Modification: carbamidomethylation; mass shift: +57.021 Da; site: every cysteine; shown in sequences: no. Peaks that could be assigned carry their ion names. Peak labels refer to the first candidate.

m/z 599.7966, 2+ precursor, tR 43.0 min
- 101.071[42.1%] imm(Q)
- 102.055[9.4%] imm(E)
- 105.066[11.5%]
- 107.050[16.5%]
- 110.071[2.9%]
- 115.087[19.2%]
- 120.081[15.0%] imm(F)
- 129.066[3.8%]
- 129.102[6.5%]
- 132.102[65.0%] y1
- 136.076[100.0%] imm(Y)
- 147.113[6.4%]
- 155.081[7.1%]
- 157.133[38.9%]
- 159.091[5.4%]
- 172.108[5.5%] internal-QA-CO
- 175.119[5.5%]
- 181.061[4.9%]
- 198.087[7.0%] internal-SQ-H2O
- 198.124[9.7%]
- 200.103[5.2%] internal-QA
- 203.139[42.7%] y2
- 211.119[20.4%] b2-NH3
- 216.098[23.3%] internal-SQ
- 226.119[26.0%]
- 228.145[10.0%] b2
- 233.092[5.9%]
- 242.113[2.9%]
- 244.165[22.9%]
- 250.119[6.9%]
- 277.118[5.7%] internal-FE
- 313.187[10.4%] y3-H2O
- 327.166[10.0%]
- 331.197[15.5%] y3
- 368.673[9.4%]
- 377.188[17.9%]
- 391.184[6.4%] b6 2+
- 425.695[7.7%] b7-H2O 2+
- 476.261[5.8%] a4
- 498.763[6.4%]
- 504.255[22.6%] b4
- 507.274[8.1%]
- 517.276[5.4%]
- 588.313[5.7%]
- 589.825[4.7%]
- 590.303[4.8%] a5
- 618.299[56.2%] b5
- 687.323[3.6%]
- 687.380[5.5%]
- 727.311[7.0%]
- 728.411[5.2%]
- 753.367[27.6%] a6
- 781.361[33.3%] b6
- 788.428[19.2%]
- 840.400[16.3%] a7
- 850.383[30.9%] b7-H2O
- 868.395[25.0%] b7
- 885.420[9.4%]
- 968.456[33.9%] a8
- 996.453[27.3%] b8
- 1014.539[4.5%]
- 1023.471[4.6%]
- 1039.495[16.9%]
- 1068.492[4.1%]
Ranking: {"ARFENYSQAL": "almost certain"}
Mods: none; Chemical formula: C53H79N15O17; Monoisotopic mass: 1197.5778 Da; Bond coverage: 7 of 9; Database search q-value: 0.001; From protein: Photosystem I reaction center subunit III (psaF, P31083); Protein positions: 51-60; Species: Synechococcus sp.; Observed mass: 1197.579 Da

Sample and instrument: The sample originates from Synechococcus elongatus PCC 7942 = FACHB-805. The sample: strain: PCC 7942; material: isolated thylakoid membranes; genotype: wild type; medium: BG11; treatment: growth light (40 µmol photons m-2 s-1); time: 14 days. Digestion was done with trypsin. For these measurements the instrument was Q Exactive.